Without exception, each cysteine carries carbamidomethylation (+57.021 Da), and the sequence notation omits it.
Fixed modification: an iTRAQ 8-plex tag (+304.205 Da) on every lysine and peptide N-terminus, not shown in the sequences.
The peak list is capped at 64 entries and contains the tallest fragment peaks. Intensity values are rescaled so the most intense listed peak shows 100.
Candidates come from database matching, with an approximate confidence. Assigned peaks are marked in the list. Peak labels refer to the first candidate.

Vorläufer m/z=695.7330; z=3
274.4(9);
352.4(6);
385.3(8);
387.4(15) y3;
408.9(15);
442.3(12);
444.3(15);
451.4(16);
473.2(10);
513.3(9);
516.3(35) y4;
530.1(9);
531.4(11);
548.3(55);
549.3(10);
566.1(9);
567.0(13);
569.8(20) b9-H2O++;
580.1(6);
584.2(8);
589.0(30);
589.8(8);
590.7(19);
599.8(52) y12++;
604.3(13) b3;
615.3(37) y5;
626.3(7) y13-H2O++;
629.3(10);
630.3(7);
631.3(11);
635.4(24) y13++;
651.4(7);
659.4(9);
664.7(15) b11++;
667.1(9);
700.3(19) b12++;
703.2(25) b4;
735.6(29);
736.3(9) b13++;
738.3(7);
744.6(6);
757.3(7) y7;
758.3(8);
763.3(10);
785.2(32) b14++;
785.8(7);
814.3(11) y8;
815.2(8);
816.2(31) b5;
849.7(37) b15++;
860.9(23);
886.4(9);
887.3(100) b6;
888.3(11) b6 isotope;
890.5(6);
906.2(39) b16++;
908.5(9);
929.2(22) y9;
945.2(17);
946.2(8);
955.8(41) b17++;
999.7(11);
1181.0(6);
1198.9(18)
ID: VAEVIAPTADGAAVELVR (near certain, 99%)
Modified residues: only the fixed ones; Formula: C85[13C]7H157N24[15N]O29; Mass error: -0.6 ppm; Share of listed intensity explained: 54%; Cleavages seen: 13 of 17; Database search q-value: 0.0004; From protein: RIMS binding protein 2 (Rimbp2, D4A2L1); Protein positions: 557-574

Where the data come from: The sample was taken from Rattus rattus. The protease here was trypsin. Measured on LTQ Orbitrap Velos (CID). Fragment tolerance: 0.5 m/z.